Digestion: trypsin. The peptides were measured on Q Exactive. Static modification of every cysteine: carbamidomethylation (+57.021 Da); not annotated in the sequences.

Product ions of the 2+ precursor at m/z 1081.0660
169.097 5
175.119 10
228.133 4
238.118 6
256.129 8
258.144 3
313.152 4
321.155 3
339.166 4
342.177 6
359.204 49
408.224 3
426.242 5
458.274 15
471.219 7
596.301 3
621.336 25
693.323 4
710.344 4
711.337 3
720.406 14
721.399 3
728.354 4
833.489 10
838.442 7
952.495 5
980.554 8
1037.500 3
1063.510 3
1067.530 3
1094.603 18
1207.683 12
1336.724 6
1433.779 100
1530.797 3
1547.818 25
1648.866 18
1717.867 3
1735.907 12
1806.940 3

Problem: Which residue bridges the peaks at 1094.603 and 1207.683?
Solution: With a residue mass of 113.084, leucine or isoleucine (L/I) matches the gap of 113.080.

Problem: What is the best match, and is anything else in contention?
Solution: LGSPASTNPELNFLVYVPSR (prob. 99%)

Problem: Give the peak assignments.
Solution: y1+ 175.12; y3+ 359.20; y4+ 458.27; y5+ 621.34; y6+ 720.41; y7+ 833.49; y8+ 980.55; y9+ 1094.60; y10+ 1207.68; y11+ 1336.72; y12+ 1433.78; y13+ 1547.82; y14+ 1648.87; y15+ 1735.91; y16+ 1806.94; y17++ 952.50; b3+ 258.14; b5+ 426.24; b8+ 728.35; b11+ 1067.53; y3-NH3+ 342.18; y13-NH3+ 1530.80; y15-H2O+ 1717.87; b5-H2O+ 408.22; b7-H2O+ 596.30; b8-H2O+ 710.34; b8-NH3+ 711.34; internal PA 169.10; internal LN 228.13; internal SPA-H2O 238.12; internal SPA 256.13; internal TNP 313.15; internal PASTN 471.22

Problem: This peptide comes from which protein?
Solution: GPI transamidase component PIG-S (DPMN_167183, A0A9D4F096), residues 302 to 321.